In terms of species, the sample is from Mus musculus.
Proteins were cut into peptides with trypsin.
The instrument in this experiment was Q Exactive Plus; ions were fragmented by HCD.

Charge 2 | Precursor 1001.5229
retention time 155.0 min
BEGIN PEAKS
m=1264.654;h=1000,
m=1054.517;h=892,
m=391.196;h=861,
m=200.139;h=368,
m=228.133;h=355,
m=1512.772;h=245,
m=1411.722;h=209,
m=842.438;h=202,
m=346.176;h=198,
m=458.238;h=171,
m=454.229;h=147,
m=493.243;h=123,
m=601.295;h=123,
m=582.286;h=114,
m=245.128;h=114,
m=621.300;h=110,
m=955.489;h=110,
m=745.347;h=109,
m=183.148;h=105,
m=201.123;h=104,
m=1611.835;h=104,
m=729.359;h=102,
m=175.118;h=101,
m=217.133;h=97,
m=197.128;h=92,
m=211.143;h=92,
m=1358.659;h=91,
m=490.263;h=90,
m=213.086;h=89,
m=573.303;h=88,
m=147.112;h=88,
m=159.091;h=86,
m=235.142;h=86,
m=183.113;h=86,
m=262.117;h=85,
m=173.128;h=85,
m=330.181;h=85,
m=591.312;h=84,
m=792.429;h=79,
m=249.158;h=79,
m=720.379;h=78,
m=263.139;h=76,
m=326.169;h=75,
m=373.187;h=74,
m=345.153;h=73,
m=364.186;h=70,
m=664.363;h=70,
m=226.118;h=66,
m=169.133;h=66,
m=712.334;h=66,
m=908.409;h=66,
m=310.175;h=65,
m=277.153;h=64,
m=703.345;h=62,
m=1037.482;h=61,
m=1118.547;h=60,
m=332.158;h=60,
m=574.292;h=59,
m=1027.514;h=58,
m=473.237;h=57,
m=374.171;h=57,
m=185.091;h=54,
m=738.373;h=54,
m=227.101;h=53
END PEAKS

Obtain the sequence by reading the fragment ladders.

Precursor neutral mass is 2001.031 Da (m/z 1001.5229, charge state 2+).

y-ion series, C-terminus onward, starting at 19.018 (water plus a proton):
y1 147.112: +128.094 = K
y2 310.175: +163.063 = Y
y3 473.237: +163.062 = Y
y4 601.295: +128.058 = Q
y5 729.359: +128.064 = Q
y6 842.438: +113.079 = L/I
y8 1054.517: +212.079 = perhaps D + P (order unknown)
y10 1264.654: +210.137 = perhaps L/I + P (order unknown)
y11 1411.722: +147.068 = F
y12 1512.772: +101.050 = T
y13 1611.835: +99.063 = V
Difference between MH+ and the last y ion: 390.20 = residues not identified by this step

b series, read from the N-terminus, beginning at a proton (1.007):
b2 228.133: +227.126 = perhaps A + R, or L/I + N, or Q + V (order unknown)
b3 391.196: +163.063 = Y
b4 490.263: +99.067 = V
b5 591.312: +101.049 = T
b6 738.373: +147.061 = F

Partial sequence: <gap 227.126>YVTF<gap 210.137><gap 212.079>LQQYYK. L is written for L/I.

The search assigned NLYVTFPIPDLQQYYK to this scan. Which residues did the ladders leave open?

Gap 227.126 -> NL (227.127)
Gap 210.137 -> PI (210.137)
Gap 212.079 -> PD (212.080)
Calculated mass 2001.025 Da; observed 2001.031 Da.

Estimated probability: 99%
Labelled peaks: {"147.112": "y1", "173.128": "int. VT-CO", "183.113": "int. VT-H2O", "183.148": "int. PI-CO", "185.091": "int. PD-CO", "200.139": "a2", "201.123": "int. VT", "211.143": "int. PI", "213.086": "int. PD", "217.133": "int. FP-CO", "228.133": "b2", "235.142": "int. YV-CO", "245.128": "int. FP", "249.158": "int. LY-CO", "263.139": "int. YV", "277.153": "int. LY", "310.175": "y2", "326.169": "int. IPD", "346.176": "int. TFP", "364.186": "int. YVT", "373.187": "b3-H2O", "374.171": "b3-NH3", "391.196": "b3", "454.229": "int. PDLQ", "473.237": "y3", "490.263": "b4", "573.303": "b5-H2O", "582.286": "int. PDLQQ", "591.312": "b5", "601.295": "y4", "664.363": "int. PIPDLQ", "712.334": "y5-NH3", "729.359": "y5", "738.373": "b6", "745.347": "int. PDLQQY", "842.438": "y6", "1037.482": "y8-NH3", "1054.517": "y8", "1264.654": "y10", "1411.722": "y11", "1512.772": "y12", "1611.835": "y13"}